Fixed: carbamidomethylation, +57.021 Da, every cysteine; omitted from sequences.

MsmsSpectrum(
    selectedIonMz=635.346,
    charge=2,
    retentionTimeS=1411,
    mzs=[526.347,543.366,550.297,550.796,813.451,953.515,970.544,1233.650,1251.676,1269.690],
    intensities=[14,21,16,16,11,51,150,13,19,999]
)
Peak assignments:
| m/z | ion |
|---|---|
| 1269.690 | p |
| 970.544 | y9 |
| 953.515 | y9-NH3 |
| 543.366 | y4 |
| 550.796 | y10^2+ isotope |
| 550.297 | y10^2+ |
| 526.347 | y4-NH3 |
Shortlist:
- GLEPGTGDVLRR - 90%
Mods: none
Backbone bonds with an ion: 3 of 11
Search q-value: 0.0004
Precursor neutral mass: 1268.677 Da
Order not fixed by the main ion series: G1-L2, P4-D8, V9-R12

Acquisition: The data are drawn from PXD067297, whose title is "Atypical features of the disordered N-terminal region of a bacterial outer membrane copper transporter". Species of origin: Caulobacter vibrioides NA1000. Recorded for this sample: strain: NA1000; medium: PYE. Digestion of the proteins employed trypsin. Mass spectrometer used: timsTOF Pro.